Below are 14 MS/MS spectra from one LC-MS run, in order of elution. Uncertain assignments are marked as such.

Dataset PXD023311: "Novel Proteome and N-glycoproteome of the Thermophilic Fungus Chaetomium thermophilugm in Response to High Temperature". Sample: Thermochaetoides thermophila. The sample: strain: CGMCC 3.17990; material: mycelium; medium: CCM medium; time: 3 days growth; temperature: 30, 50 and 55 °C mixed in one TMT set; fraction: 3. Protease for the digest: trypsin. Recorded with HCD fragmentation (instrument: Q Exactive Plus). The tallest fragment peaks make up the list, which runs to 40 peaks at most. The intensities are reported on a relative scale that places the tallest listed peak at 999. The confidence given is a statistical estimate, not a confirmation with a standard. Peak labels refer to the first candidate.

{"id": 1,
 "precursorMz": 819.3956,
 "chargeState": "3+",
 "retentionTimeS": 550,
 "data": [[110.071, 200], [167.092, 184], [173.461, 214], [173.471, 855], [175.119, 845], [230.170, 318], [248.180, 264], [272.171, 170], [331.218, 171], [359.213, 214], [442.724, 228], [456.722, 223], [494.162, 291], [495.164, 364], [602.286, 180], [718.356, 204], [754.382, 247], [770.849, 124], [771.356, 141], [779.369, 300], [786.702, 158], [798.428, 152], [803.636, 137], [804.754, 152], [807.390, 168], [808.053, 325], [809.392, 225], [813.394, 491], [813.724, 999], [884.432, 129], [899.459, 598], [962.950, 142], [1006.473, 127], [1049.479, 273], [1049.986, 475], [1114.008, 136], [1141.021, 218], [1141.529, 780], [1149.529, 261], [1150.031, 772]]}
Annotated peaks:
ion	m/z
y1 +R	175.119
y6	602.286
y9 +PIS	899.459
y21++	1049.479
b1 +(tmt)-E	359.213
b6	718.356
b7++ +H(cam)	456.722
b13++	779.369
b15++ +PI	884.432
b21++	1141.529
b13-NH3++	770.849
a1	331.218
precursor-H2O+++	813.394
precursor-NH3+++	813.724
H immonium	110.071
whole tag	230.170
b13-NH3++ M+1	771.356
y21++ M+1	1049.986
Best match: (tmt)-ESSAGGH(cam)SSNNSRPISPSAGDR 0.35
Neutral mass: 2455.165 Da

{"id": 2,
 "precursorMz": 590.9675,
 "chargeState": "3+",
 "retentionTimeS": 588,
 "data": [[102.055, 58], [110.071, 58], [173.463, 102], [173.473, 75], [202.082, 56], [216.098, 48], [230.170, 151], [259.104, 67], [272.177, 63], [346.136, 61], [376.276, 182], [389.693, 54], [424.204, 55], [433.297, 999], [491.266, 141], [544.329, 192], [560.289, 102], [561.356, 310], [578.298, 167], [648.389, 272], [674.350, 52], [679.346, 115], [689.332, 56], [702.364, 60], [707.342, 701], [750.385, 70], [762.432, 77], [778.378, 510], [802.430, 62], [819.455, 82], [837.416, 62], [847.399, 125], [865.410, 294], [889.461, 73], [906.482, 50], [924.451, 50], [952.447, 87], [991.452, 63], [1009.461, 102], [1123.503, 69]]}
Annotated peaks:
ion	m/z
y1 +K(tmt)	376.276
y2 +G	433.297
y3 +Q	561.356
y4 +S	648.389
y5 +N	762.432
y6 +G	819.455
y7 +S	906.482
b3 +(tmt)-SSS	491.266
b4 +S	578.298
b5 +E	707.342
b6 +A	778.378
b7 +S	865.410
b8 +S	952.447
b9 +G	1009.461
b10 +N	1123.503
y3-NH3	544.329
y6-NH3	802.430
y7-NH3	889.461
b4-H2O	560.289
b5-H2O	689.332
b7-H2O	847.399
b9-H2O	991.452
a5	679.346
a6	750.385
a7	837.416
a8	924.451
int(NS)	202.082
int(SQ)	216.098
int(SGN)	259.104
int(SSGN)	346.136
E immonium	102.055
whole tag	230.170
Best match: (tmt)-SSSSEASSGNSQGK(tmt) 0.99
Mass error: +0.5 ppm | Neutral mass: 1769.881 Da

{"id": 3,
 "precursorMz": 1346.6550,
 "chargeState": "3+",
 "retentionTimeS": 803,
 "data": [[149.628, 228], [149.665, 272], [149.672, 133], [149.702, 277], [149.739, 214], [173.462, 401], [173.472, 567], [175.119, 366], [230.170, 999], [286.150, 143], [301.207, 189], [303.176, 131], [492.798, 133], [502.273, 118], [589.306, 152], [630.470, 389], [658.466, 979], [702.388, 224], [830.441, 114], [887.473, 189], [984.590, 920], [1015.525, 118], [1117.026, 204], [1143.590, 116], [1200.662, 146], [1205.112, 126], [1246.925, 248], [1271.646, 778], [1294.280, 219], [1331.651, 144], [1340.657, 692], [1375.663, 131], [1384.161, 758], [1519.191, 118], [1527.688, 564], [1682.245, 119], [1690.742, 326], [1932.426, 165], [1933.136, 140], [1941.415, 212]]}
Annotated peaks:
ion	m/z
y1 +R	175.119
y2 +Q	303.176
y4 +AQ	502.273
y5 +S	589.306
y6 +L	702.388
y7 +Q	830.441
y8 +G	887.473
y9 +Q	1015.525
y10 +Q	1143.590
y11 +Q	1271.646
y19++	1117.026
y27++	1527.688
y30++ +PND	1690.742
b1 +(tmt)-A	301.207
b2 +K(tmt)	658.466
b5 +PND	984.590
b5++	492.798
b7 +SE	1200.662
b21++	1384.161
b31++	1932.426
y2-NH3	286.150
y30-NH3++	1682.245
a2	630.470
precursor-H2O+++	1340.657
whole tag	230.170
Best match: (tmt)-AK(tmt)PNDSETTTSSQPQQQQSQDQQQGQLSAQQR with a sodium ion in place of a proton (+21.982 Da) (unlocalised) 0.40
Neutral mass: 4036.943 Da

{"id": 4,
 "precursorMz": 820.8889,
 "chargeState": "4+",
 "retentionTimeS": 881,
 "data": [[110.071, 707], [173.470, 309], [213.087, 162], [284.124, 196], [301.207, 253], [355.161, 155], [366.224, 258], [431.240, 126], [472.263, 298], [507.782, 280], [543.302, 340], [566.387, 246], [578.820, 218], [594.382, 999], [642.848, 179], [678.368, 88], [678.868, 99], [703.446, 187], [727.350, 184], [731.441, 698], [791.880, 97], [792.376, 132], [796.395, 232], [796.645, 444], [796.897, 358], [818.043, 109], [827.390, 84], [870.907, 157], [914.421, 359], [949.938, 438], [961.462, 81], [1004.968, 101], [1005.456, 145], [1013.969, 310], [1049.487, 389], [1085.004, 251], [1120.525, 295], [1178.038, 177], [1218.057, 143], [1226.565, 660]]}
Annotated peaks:
ion	m/z
b1 +(tmt)-A	301.207
b4 +PPV	594.382
b5 +H	731.441
b5++	366.224
b7++ +PD	472.263
b8++ +A	507.782
b9++ +A	543.302
b10++ +A	578.820
b11++ +Q	642.848
b12++ +A	678.368
y15-H3PO4++	727.350
y17-H3PO4++	827.390
y18-H3PO4++	870.907
y19-H3PO4++	914.421
y20-H3PO4++	949.938
y21-H3PO4++	1013.969
y22-H3PO4++	1049.487
y23-H3PO4++	1085.004
y24-H3PO4++	1120.525
y25-H3PO4++	1178.038
y26-H3PO4++	1226.565
a4	566.387
a5	703.446
precursor-H3PO4++++	796.395
int(PD)	213.087
int(PDA)	284.124
int(PDAA)	355.161
int(PPVH)	431.240
H immonium	110.071
b12++ M+1	678.868
precursor-H3PO4++++ M+1	796.645
precursor-H3PO4++++ M+2	796.897
Best match: (tmt)-APPVHPDAAAQASSAEGGQGAQSAGPNERS(ph)R 0.45; else (tmt)-APPVHPDAAAQASSAEGGQGAQS(ph)AGPNERSR 0.35
Neutral mass: 3279.526 Da

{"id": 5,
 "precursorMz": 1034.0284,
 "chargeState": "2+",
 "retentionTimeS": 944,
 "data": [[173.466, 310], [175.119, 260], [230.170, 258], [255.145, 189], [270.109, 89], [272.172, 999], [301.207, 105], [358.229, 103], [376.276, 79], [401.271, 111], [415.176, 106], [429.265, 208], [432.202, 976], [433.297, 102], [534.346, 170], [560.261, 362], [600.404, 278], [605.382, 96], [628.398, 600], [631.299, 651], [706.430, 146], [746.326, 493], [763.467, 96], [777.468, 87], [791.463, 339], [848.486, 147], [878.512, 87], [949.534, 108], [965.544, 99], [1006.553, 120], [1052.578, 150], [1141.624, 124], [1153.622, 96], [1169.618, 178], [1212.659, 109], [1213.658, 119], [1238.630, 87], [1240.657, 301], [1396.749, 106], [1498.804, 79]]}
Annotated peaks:
ion	m/z
y1 +K(tmt)	376.276
y2 +G	433.297
y3 +T	534.346
y4 +A	605.382
y5 +T	706.430
y6 +A	777.468
y7 +T	878.512
y8 +S	965.544
y9 +S	1052.578
y10 +T	1153.622
y11 +S	1240.657
y13 +GV	1396.749
b3 +DGP	270.109
whole tag	230.170
Best match: DGPAAGTTGVSTSSTATATGK(tmt) 0.99
Mass error: +4.4 ppm | Neutral mass: 2066.042 Da

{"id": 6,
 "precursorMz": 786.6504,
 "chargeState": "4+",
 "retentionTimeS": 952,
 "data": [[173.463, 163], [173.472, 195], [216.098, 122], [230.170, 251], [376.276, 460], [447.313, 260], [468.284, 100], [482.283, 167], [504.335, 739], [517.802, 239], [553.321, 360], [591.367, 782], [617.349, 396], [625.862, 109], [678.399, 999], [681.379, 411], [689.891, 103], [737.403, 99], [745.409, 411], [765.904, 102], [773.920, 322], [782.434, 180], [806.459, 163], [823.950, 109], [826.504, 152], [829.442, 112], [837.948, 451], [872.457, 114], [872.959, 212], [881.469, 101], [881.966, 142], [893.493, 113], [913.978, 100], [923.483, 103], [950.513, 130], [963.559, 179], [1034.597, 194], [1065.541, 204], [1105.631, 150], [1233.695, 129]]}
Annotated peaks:
ion	m/z
y1 +K(tmt)	376.276
y2 +A	447.313
y3 +G	504.335
y4 +S	591.367
y5 +S	678.399
y6 +Q	806.459
y7 +S	893.493
y8 +G	950.513
y9 +N(deam)	1065.541
b5	826.504
b6 +H	963.559
b6++	482.283
b7 +A	1034.597
b7++	517.802
b8 +A	1105.631
b8++	553.321
b9 +Q	1233.695
b9++	617.349
b10++ +Q	681.379
b11++ +Q	745.409
b12++ +G	773.920
b13++ +Q	837.948
b14++ +S	881.469
b13-NH3++	829.442
b14-H2O++	872.457
b14-NH3++	872.959
b15-NH3++	923.483
int(QS)	216.098
whole tag	230.170
b14++ M+1	881.966
Best match: (tmt)-ILQQNHAAQQQGQSTSEN(deam)GSQSSGAK(tmt) 0.90
Mass error: +2.5 ppm | Neutral mass: 3142.572 Da

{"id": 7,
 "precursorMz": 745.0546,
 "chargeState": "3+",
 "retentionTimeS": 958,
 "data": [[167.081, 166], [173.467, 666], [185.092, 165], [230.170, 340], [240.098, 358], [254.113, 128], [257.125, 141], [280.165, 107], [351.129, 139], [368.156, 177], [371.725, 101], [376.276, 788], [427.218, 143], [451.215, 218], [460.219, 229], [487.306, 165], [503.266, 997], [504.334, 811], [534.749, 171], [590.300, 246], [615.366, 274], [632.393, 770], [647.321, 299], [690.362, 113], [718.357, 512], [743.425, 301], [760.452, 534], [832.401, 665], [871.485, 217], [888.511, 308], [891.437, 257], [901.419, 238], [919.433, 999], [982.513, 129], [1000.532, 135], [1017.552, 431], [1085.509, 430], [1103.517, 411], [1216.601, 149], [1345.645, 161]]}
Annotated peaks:
ion	m/z
y1 +K(tmt)	376.276
y2 +Q	504.334
y3 +Q	632.393
y4 +Q	760.452
y5 +Q	888.511
y6 +E	1017.552
b3 +(tmt)-GTN(deam)	503.266
b4 +S	590.300
b5 +G	647.321
b6 +A	718.357
b7 +N	832.401
b8 +S	919.433
b10 +PS	1103.517
b11 +I	1216.601
b12 +E	1345.645
y2-NH3	487.306
y3-NH3	615.366
y4-NH3	743.425
y5-NH3	871.485
y6-NH3	1000.532
b8-H2O	901.419
b10-H2O	1085.509
a6	690.362
a8	891.437
int(SP-H2O)	167.081
int(SP)	185.092
int(QQ)	257.125
int(PSIE)	427.218
whole tag	230.170
Best match: (tmt)-GTN(deam)SGANSPSIEQQQQK(tmt) 0.95
Mass error: +1.4 ppm | Neutral mass: 2232.142 Da

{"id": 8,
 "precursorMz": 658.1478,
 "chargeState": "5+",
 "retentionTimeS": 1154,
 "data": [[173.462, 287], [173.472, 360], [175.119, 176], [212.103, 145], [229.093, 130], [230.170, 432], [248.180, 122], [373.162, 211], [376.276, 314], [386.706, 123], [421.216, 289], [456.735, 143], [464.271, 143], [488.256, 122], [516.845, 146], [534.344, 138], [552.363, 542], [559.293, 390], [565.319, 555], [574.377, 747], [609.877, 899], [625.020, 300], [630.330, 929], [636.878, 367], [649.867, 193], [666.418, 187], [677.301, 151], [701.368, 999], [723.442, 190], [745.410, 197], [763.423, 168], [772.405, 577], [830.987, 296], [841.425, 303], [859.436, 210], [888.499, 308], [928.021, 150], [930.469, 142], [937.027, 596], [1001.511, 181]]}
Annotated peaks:
ion	m/z
y1 +K(tmt)	376.276
y3 +PT	574.377
y5++ +TK(tmt)	516.845
y6++ +A	552.363
y7++ +D	609.877
y8++ +I	666.418
y9++ +N	723.442
y12++ +GGT	830.987
y13++ +N(deam)	888.499
y14++ +P	937.027
y14+++	625.020
b2 +(tmt)-EE	488.256
b3 +A	559.293
b4 +A	630.330
b5 +A	701.368
b6 +A	772.405
b7 +S	859.436
b8 +A	930.469
b9 +A	1001.511
y14-H2O++	928.021
b7-H2O	841.425
int(NN)	229.093
whole tag	230.170
Best match: (tmt)-EEAAAASAANNNAPN(deam)GGTNIDATK(tmt)PTK(tmt) 0.90
Mass error: -0.6 ppm | Neutral mass: 3285.703 Da

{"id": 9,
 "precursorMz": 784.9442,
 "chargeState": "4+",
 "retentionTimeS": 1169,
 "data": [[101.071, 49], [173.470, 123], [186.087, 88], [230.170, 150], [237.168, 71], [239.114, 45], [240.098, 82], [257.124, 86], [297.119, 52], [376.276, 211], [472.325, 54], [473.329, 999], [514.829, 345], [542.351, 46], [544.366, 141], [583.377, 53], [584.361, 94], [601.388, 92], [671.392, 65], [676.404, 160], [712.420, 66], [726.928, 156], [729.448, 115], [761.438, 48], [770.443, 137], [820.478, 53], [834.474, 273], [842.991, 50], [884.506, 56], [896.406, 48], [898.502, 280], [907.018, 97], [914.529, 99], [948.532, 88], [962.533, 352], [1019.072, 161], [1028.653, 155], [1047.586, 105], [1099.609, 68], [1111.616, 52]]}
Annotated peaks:
ion	m/z
y1 +K(tmt)	376.276
y2 +P	473.329
y2++	237.168
y3 +Q	601.388
y4 +Q	729.448
y6 +GQ	914.529
y8 +GQ	1099.609
b3 +(tmt)-QAL	542.351
b4 +E	671.392
b5 +K(tmt)	1028.653
b5++	514.829
b8++ +PPE	676.404
b9++ +T	726.928
b10++ +S	770.443
b11++ +Q	834.474
b12++ +Q	898.502
b13++ +Q	962.533
b14++ +L	1019.072
b15++ +G	1047.586
b16++ +Q	1111.616
y3-H2O	583.377
y3-NH3	584.361
y4-NH3	712.420
b10-H2O++	761.438
int(GQ)	186.087
int(QQ)	257.124
Q immonium	101.071
whole tag	230.170
Best match: (tmt)-QALEK(tmt)PPETSQQQLGQGQQQPK(tmt) via the M+1 peak 0.98
Neutral mass: 3135.748 Da (M+1 peak)

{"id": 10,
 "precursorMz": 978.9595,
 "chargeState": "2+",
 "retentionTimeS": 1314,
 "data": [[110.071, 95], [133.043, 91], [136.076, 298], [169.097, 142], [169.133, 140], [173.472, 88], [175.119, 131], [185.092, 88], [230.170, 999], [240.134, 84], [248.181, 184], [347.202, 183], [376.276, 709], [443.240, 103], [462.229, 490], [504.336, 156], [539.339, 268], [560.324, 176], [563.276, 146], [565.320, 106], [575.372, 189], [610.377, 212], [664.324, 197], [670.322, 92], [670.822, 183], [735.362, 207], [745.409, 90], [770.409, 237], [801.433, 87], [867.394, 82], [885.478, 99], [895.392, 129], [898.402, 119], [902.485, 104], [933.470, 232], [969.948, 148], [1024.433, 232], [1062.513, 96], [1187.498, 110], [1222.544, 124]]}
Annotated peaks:
ion	m/z
y1 +K(tmt)	376.276
y2 +Y	539.339
y3 +A	610.377
y4 +C(cam)	770.409
y5 +Y	933.470
y6 +E	1062.513
y7 +C(cam)	1222.544
C(cam) immonium	133.043
Y immonium	136.076
whole tag	230.170
Best match: (tmt)-NDTTAC(cam)EYC(cam)AYK(tmt) via the M+3 peak 0.80; else (tmt)-N(deam)DTTAC(cam)EYC(cam)AYK(tmt) via the M+2 peak 0.15
Neutral mass: 1955.904 Da (M+3 peak)

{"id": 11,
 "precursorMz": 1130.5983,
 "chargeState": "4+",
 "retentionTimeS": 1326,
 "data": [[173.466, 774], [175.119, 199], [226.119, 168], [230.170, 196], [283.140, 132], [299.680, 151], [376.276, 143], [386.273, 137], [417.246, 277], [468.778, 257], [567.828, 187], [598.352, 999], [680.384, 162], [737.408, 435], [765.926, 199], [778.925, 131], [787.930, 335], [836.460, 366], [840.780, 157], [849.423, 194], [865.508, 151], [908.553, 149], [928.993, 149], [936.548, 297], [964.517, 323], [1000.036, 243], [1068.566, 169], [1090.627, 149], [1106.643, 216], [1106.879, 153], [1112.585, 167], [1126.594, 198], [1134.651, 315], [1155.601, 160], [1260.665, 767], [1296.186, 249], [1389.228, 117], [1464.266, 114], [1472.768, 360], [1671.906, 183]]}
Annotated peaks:
ion	m/z
y1 +R	175.119
y3 +LE	417.246
y18++	1112.585
y24++	1389.228
b1 +(tmt)-R	386.273
b3 +PD	598.352
b3++	299.680
b6 +PAV	865.508
b7 +A	936.548
b7++	468.778
b9 +PT	1134.651
b9++	567.828
b11++ +PQ	680.384
b12++ +N	737.408
b13++ +T	787.930
b14 +P	1671.906
b14++	836.460
b16++ +AN	928.993
b17++ +A	964.517
b18++ +A	1000.036
b23++	1260.665
b23+++	840.780
b24++ +A	1296.186
b13-H2O++	778.925
b27-H2O++	1464.266
a7	908.553
int(PQ)	226.119
int(PAN)	283.140
whole tag	230.170
Best match: (tmt)-RPDPAVAPTPQNTPANAAPISSHAQQ(deam)PGVASIK(tmt)EEDLER 0.60; else (tmt)-RPDPAVAPTPQNTPANAAPISSHAQ(deam)QPGVASIK(tmt)EEDLER 0.25
Neutral mass: 4518.364 Da

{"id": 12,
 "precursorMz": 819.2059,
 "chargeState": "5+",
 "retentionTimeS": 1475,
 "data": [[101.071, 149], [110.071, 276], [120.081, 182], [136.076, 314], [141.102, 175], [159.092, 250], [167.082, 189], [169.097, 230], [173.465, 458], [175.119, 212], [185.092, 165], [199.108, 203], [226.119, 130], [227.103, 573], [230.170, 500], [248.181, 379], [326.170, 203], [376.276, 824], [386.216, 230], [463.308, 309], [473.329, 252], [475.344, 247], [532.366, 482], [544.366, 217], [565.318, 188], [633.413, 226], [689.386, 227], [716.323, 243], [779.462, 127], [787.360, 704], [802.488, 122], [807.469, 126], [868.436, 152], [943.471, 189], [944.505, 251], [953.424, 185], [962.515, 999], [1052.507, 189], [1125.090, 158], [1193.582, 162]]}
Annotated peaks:
ion	m/z
y1 +K(tmt)	376.276
y2 +V	475.344
y3 +G	532.366
y4 +T	633.413
y17++	962.515
y20++ +PEV	1125.090
b4	716.323
b5 +A	787.360
b5-H3PO4	689.386
b8-H2O	1052.507
int(AP-CO)	141.102
int(PS-H2O)	167.082
int(AP)	169.097
int(PS)	185.092
int(PT)	199.108
int(PE)	227.103
int(PEV)	326.170
Q immonium	101.071
Y immonium	136.076
whole tag	230.170
Best match: (tmt)-VS(ph)GYAPSVQQSEETAPEVPTSTRPTSTTSSSTGVK(tmt) 0.85
Mass error: -1.4 ppm | Neutral mass: 4090.993 Da

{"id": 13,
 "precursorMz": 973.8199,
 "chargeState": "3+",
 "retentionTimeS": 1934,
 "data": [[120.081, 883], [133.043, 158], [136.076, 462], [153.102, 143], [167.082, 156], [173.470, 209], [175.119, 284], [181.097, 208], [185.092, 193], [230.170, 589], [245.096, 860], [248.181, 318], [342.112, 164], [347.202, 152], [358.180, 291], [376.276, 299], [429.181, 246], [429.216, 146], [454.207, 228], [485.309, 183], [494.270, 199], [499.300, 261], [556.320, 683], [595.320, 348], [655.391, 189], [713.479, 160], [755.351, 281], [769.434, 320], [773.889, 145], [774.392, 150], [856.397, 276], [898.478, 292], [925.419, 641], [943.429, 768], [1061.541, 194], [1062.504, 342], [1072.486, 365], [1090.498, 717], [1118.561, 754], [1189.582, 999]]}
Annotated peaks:
ion	m/z
y1 +R	175.119
y4 +PLN	499.300
y5 +G	556.320
y6 +V	655.391
y7 +N	769.434
y8 +E	898.478
y9 +Y	1061.541
y10 +G	1118.561
y14++	773.889
int(PM(ox)I)	358.180
int(PSPM(ox))	429.181
int(PM(ox)IA)	429.216
F immonium	120.081
C(cam) immonium	133.043
Y immonium	136.076
whole tag	230.170
y14++ M+1	774.392
Best match: (tmt)-NFTC(cam)TSFVPSPM(ox)IAGYENVGPLNR via the M+3 peak 0.85
Neutral mass: 2918.438 Da (M+3 peak)

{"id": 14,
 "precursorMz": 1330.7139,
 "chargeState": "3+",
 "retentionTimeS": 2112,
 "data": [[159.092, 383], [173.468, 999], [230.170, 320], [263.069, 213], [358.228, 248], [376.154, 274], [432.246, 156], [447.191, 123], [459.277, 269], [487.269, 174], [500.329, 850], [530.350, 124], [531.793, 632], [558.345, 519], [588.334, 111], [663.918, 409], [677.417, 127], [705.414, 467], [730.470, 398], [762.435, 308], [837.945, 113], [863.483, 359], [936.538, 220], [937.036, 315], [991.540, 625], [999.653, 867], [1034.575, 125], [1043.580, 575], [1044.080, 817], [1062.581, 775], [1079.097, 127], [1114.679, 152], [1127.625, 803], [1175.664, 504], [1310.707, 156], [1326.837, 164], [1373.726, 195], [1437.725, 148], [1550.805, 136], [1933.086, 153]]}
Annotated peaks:
ion	m/z
y5	730.470
y7 +IR	999.653
y7++	500.329
y8 +D	1114.679
y10 +VI	1326.837
y10++	663.918
y15++	936.538
b1 +(tmt)-Q	358.228
b2 +T	459.277
b3 +V	558.345
b4 +F	705.414
b5 +G	762.435
b6 +T	863.483
b7 +Q	991.540
b8 +A	1062.581
b9 +I	1175.664
b11 +M(ox)D	1437.725
b12 +L	1550.805
b11-CH4SO	1373.726
a3	530.350
a4	677.417
int(M(ox)D)	263.069
int(IM(ox)D)	376.154
int(AIM(ox)D)	447.191
W immonium	159.092
whole tag	230.170
y15++ M+1	937.036
Best match: (tmt)-QTVFGTQAIM(ox)DLWPAPN(deam)TTVEDVIDIRPVASK(tmt) via the M+2 peak 0.60; else (tmt)-QTVFGTQAIM(ox)DLWPAPNTTVEDVIDIRPVASK(tmt) via the M+3 peak 0.25
Neutral mass: 3989.120 Da (M+2 peak)